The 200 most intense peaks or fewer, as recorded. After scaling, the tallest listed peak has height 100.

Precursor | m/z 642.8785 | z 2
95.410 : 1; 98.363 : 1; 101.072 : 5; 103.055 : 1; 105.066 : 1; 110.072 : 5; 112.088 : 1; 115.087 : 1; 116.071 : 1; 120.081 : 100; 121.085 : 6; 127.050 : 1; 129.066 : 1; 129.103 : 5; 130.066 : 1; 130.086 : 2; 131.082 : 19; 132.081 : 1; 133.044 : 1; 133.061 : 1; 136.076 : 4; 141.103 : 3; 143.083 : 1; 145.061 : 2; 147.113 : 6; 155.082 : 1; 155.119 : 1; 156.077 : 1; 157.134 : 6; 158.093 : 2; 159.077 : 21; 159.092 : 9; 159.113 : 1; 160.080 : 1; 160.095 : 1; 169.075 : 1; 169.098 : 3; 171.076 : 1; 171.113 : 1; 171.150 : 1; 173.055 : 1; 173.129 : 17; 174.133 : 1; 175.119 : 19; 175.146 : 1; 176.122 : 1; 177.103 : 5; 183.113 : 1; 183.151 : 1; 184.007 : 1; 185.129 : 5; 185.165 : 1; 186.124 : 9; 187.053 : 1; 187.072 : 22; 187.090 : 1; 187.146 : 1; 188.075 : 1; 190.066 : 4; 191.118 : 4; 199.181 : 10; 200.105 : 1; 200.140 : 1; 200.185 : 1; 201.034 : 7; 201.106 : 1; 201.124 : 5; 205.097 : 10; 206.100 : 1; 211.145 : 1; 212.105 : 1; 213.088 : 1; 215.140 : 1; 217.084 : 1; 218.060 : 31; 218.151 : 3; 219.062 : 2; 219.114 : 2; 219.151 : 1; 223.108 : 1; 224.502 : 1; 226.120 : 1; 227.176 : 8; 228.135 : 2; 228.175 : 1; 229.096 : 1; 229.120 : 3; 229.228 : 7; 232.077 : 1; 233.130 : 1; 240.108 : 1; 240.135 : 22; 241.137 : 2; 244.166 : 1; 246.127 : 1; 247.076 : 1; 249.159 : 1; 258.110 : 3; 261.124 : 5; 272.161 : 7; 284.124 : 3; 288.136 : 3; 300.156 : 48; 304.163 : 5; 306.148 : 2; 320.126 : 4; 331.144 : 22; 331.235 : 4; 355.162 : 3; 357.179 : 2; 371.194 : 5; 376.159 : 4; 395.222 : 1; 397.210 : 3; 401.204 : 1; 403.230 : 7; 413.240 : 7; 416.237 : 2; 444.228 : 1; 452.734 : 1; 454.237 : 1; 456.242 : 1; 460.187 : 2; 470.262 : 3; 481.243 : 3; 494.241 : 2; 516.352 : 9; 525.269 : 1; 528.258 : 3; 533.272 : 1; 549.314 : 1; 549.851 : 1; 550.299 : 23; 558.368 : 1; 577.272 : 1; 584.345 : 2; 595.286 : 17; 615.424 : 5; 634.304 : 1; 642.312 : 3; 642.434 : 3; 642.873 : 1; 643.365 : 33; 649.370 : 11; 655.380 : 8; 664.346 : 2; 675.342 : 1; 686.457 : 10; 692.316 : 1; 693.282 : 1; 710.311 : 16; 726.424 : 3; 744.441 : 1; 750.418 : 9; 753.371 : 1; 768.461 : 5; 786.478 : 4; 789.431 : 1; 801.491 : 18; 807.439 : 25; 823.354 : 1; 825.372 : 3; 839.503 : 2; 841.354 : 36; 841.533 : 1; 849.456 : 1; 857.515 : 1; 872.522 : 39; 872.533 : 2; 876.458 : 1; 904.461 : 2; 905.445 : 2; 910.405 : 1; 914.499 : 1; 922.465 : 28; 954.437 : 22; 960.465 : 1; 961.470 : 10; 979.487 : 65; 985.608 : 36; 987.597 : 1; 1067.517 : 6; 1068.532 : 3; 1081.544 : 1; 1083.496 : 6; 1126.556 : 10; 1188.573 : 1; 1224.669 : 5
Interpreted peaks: [(147.113, "y1"), (218.151, "y2"), (331.235, "y3"), (516.352, "y4"), (615.424, "y5"), (686.457, "y6"), (801.491, "y7"), (872.522, "y8"), (985.608, "y9"), (549.851, "y10++"), (187.072, "b2"), (300.156, "b3"), (413.240, "b4"), (129.103, "y1-H2O"), (130.086, "y1-NH3"), (200.140, "y2-H2O"), (201.124, "y2-NH3"), (159.077, "a2"), (272.161, "a3"), (258.110, "internal-ADA"), (357.179, "internal-ADAV"), (371.194, "internal-LADA"), (160.080, "a2 13C"), (188.075, "b2 13C")]
Hits:
* DAILADAVK(cam)LAK, 90%
Modifications: carbamidomethylation on K9 | Explained intensity: 24% | Bond coverage: 10 of 11 | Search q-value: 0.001 | Measured neutral mass: 1283.742 Da

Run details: The sample was prepared from Sordaria macrospora. The sample: material: mycelium; medium: Sordaria Westergaard's medium with 50 nM biotin and 40 mg/L arginine; time: 4 days growth; treatment: biotin boost 10 µM, 30 min; extract: biotin affinity purification (Strep-Tactin). Digestion: trypsin. Mass spectrometer used: Q Exactive HF. These are deconvoluted peaks, so an ion of higher charge, the precursor included, can appear at its 1+ m/z.